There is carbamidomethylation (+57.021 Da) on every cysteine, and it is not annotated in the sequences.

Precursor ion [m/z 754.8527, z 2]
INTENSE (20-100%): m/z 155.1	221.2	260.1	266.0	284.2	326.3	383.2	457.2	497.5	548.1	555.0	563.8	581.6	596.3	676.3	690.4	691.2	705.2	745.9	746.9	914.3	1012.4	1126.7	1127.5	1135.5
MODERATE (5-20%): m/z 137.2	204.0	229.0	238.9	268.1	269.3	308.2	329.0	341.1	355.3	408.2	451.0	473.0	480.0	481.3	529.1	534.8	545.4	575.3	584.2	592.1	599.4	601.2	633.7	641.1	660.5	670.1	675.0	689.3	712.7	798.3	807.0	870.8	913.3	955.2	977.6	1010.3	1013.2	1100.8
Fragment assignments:
mz,ion
155.1,y1
284.2,y2
383.2,y3
596.3,y5
798.3,b7
913.3,b8
457.2,b8^2
1012.4,b9
563.8,b10^2
137.2,y1-18
745.9,parent-18^2
Best candidate: R[Label:13C(6)15N(4)]SGEDDQDVNVEK[Label:13C(6)15N(2)]
Match confidence: 99%
Competing matches: none
Formula: C46[13C]12H95N13[15N]6O27
Calculated monoisotopic mass: 1507.6869 Da
Mass error: +2.6 ppm
Cleavages seen: 6 of 12
Neutral mass: 1507.691 Da
Stretches of unproven order: R1-Q7

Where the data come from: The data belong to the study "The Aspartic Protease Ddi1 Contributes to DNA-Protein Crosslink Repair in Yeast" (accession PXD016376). Sample species: Saccharomyces cerevisiae. Sample conditions: material: chromatin fraction. Digestion: trypsin. The instrument in this experiment was Orbitrap Fusion; ions were fragmented by HCD. Fragment m/z values are accurate only to about 0.5.